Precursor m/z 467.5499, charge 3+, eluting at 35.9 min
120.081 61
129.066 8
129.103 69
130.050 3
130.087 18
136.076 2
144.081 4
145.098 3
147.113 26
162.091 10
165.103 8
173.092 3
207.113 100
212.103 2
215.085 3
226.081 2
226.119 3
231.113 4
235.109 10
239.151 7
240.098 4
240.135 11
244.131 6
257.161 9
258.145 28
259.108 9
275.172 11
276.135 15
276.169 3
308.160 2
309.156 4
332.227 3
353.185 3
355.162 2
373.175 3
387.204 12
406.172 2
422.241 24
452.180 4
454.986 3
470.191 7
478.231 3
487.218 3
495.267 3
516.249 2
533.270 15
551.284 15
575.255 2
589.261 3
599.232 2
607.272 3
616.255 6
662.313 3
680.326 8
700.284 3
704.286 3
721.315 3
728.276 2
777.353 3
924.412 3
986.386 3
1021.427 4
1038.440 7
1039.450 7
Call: SFKDENQ[Deamidated]EFQK (0.98)
Molecular formula: C61H89N15O23
Matched intensity: 75%
Observed mass: 1399.628 Da
Residues whose order the peaks leave open: S1-F2
Peak identities: Imm-F 120.081, y1-18 129.103, y1-17 130.087, y1 147.113, a2 207.113, b2 235.109, internal-KD 244.131, y2-18 257.161, y2-17 258.145, y2 275.172, internal-FQ 276.135, internal-FK 276.169, internal-KDE-18 355.162, internal-KDE 373.175, y3 422.241, b4 478.231, internal-KDEN 487.218, y4-18 533.270, y4 551.284, y9-17(2+) 575.255, b5-18 589.261, b5 607.272, y5-18 662.313, y5 680.326, b6-17 704.286, b6 721.315, y8 1038.440, y8 isotope 1039.450

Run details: The sample derives from Homo sapiens. Which fragmentation method? HCD.